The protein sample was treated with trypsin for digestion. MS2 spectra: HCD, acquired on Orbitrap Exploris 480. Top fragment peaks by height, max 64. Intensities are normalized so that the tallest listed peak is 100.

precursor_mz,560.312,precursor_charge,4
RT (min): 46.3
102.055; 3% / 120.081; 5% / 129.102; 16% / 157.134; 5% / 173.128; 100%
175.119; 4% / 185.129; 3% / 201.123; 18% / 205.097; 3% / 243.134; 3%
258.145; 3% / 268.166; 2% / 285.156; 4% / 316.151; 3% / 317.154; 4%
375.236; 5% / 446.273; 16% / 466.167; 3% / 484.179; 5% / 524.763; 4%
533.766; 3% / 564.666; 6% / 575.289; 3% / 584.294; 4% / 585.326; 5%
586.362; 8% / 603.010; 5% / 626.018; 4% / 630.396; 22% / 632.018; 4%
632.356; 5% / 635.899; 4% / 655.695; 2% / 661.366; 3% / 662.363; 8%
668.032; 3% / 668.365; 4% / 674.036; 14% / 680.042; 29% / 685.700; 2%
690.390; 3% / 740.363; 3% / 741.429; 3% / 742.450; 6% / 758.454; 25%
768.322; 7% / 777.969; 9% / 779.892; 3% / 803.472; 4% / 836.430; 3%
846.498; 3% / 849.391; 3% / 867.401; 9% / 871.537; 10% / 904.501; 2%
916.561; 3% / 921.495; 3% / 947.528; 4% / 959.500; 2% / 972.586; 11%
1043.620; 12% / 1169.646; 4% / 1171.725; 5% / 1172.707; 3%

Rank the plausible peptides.
1. SLGSSN[Deamidated]HANVVKATLQALASLR (0.90)
2. SLGSSNHANVVKATLQALASLR isolated at M+1 (0.05)
The extra dalton could be deamidation or an isotope peak.

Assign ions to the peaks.
173.13 (a2) | 680.04 (y20+++) | 758.45 (y7) | 630.40 (y6) | 201.12 (b2) | 446.27 (y4) | 1043.62 (y10) | 972.59 (y9) | 871.54 (y8) | 777.97 (y15++) | 586.36 (y11++) | 742.45 (y14++) | 564.67 (y16+++) | 375.24 (y3) | 632.36 (y18+++ M+1) | 157.13 (int AL-CO) | 603.01 (y17+++) | 1171.73 (y11) | 635.90 (y12++) | 632.02 (y18+++) | 285.16 (int ANV) | 175.12 (y1) | 947.53 (y18++) | 185.13 (int AL) | 258.15 (b3) | 846.50 (y16++) | 741.43 (y7-NH3)

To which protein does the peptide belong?
Small ribosomal subunit protein uS5 (rpsE, B2UQM7), residues 123 to 144.